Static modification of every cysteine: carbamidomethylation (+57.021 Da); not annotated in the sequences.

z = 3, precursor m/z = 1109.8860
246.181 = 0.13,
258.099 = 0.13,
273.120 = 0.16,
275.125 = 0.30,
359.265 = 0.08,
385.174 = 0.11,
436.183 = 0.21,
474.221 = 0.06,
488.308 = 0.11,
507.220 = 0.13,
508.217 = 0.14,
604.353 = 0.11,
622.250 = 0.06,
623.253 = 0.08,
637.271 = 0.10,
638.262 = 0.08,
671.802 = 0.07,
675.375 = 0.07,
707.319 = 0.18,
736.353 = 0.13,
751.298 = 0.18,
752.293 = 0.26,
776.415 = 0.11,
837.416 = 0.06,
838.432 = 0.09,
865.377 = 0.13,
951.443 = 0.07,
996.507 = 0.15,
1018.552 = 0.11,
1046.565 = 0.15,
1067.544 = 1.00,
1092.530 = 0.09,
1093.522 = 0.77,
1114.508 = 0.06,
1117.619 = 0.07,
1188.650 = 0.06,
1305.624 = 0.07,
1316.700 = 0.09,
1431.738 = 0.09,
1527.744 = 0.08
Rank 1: HHQAYVTNYNNALEQLDQAVNKGDASTVVK [firm, 99%]
PTMs: none | Monoisotopic mass: 3326.6280 Da | Error: +2.5 ppm | Cleavages seen: 13 of 29 | Observed mass: 3326.636 Da
Peak identities: b2 275.125; b12^2+ 707.319; y2 246.181; b6 736.353; b3-18 385.174; y10 1018.552; y8 776.415; y14 1431.738; b11^2+ 671.802; b8 951.443; y11 1117.619; y12 1188.650; b4 474.221; b9 1114.508

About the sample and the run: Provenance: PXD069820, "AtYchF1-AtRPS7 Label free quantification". The material is from Arabidopsis thaliana. Recorded for this sample: material: whole seedlings; time: 11 days old. The digesting enzyme was trypsin. Instrument = Orbitrap Fusion Lumos; fragmentation = HCD.